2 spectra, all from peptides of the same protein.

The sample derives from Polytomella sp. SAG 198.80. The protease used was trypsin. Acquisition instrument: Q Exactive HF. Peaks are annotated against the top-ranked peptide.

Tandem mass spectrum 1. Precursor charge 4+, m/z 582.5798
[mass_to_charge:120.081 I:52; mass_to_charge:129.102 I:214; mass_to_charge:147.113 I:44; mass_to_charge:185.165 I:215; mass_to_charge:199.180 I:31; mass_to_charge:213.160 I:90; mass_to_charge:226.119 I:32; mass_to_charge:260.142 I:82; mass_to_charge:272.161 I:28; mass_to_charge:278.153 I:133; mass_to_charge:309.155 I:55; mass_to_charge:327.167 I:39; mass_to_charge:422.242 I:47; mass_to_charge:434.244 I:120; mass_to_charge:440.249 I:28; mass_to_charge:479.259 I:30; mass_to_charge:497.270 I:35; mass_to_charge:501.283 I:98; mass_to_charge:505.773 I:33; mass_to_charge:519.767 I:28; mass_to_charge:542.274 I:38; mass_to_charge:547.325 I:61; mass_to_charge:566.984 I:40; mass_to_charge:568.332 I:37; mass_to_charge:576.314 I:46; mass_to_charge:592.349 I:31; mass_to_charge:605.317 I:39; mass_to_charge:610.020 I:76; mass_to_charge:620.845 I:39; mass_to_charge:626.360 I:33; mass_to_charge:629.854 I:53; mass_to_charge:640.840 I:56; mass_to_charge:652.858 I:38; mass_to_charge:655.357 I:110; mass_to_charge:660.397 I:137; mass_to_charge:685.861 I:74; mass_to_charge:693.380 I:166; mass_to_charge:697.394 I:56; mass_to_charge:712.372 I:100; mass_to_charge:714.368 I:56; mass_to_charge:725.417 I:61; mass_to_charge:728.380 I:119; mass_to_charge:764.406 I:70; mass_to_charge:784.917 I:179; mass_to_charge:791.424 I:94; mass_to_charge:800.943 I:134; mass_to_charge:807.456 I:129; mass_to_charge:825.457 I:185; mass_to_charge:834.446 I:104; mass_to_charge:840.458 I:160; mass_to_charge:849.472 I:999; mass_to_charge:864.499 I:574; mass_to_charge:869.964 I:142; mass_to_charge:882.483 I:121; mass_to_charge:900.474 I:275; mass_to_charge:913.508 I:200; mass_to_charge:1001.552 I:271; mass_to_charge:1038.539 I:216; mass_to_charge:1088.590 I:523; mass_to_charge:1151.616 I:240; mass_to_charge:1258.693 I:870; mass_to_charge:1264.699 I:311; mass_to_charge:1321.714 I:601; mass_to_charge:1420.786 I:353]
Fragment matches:
147.113	y1
278.153	y2
434.244	y4
547.325	y5
864.499	y8
1001.552	y9
501.283	y9 2+
1088.590	y10
1258.693	y12
629.854	y12 2+
800.943	y16 2+
849.472	y17 2+
213.160	b2
834.446	b17 2+
129.102	y1-H2O
260.142	y2-H2O
620.845	y12-H2O 2+
655.357	b14-NH3 2+
882.483	b18-NH3 2+
185.165	a2
226.119	int PGA
272.161	int LAS
327.167	int PGAT
440.249	int PGATL
497.270	int PGATLG
120.081	F immonium
Plausible peptides:
- VLASMKPGATLGLSHGFLLGVMK, 0.99

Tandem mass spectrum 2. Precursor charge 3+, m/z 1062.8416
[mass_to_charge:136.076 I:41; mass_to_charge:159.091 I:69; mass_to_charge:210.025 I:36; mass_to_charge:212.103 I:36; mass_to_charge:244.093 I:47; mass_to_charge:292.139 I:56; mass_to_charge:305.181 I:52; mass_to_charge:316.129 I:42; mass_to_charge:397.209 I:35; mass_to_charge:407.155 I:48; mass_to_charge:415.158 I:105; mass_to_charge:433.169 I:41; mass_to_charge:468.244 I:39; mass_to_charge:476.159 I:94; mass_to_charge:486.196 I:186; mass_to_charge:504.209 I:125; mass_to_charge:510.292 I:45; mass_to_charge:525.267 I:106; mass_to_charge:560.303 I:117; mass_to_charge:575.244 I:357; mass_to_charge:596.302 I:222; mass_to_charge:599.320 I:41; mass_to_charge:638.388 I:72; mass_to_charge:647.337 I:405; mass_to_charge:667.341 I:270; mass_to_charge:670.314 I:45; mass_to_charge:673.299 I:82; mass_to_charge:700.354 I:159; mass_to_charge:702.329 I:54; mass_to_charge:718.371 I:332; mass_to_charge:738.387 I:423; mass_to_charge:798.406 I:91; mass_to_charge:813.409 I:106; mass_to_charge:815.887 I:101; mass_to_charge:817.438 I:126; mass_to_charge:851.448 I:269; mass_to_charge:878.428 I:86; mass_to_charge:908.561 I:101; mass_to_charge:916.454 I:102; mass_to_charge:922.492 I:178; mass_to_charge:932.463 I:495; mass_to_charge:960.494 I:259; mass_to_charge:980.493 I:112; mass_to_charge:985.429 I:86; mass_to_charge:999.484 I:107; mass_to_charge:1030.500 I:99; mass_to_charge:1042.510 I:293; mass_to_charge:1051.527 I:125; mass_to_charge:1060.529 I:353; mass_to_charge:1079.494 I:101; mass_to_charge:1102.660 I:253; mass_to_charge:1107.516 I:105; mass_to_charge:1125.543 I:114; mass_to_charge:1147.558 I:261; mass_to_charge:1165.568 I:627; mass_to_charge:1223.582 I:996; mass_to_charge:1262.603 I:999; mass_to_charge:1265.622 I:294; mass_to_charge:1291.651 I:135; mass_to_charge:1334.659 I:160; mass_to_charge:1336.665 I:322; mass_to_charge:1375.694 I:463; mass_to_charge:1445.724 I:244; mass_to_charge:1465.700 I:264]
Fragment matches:
560.303	y5
647.337	y6
718.371	y7
817.438	y8
932.463	y9
1060.529	y10
1223.582	y11
1336.665	y12
1465.700	y13
433.169	b4
504.209	b5
575.244	b6
1147.558	b11
1262.603	b12
1375.694	b13
700.354	y7-H2O
1042.510	y10-H2O
415.158	b4-H2O
486.196	b5-H2O
244.093	int QD
316.129	int WE
397.209	int PALD
407.155	int YQD
476.159	int C[Carbamidomethyl]WE
510.292	int PALDI
136.076	Y immonium
159.091	W immonium
Plausible peptides:
- [Gln->pyro-Glu]-QAYSAAYKPALDIC[Carbamidomethyl]WEIYQDVASGNEIK, 0.99

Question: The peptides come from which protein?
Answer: Acetohydroxy-acid reductoisomerase (PPAR00522_LOCUS1196, A0A7S0UNF4, Polytomella parva).

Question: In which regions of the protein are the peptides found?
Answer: VLASMKPGATLGLSHGFLLGVMK (175-197), QAYSAAYKPALDICWEIYQDVASGNEIK (349-376).

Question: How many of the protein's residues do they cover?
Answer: They cover 51 of 560 residues (9%).